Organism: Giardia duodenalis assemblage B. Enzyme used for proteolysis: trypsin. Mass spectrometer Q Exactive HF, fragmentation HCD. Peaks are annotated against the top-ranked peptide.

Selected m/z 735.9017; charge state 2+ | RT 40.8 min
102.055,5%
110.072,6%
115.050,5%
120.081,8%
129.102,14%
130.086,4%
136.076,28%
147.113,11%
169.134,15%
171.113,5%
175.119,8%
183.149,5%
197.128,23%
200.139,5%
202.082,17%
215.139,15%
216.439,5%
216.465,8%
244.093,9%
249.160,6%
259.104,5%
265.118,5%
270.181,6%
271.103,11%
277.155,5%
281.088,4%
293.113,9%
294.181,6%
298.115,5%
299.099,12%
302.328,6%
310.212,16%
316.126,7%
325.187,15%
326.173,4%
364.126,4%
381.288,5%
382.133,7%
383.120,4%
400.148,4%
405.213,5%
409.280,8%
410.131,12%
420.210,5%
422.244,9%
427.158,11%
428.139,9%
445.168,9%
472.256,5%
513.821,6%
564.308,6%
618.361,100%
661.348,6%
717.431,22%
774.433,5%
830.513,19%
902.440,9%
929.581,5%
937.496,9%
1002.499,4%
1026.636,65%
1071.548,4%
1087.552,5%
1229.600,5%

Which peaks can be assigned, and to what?
102.055 immonium E
115.050 int. GG
120.081 immonium F
129.102 y1-H2O
130.086 y1-NH3
147.113 y1
169.134 int. PV-CO
197.128 int. PV
202.082 b2
244.093 int. GGE
259.104 b3
277.155 y2-NH3
294.181 y2
298.115 b4-H2O
299.099 b4-NH3
310.212 int. PVL
316.126 b4
325.187 int. PVQ
326.173 int. EPV
405.213 y3-NH3
409.280 int. PVLV
422.244 y3
427.158 b5-H2O
428.139 b5-NH3
445.168 b5
472.256 int. PVQF
513.821 y9²⁺
618.361 y5
717.431 y6
830.513 y7
929.581 y8
1026.636 y9

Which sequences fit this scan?
SNGGEPVLVPVQFK [near certain]

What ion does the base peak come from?
The ion y5 accounts for m/z 618.361: the last 5 residues (PVQFK), charge 1+.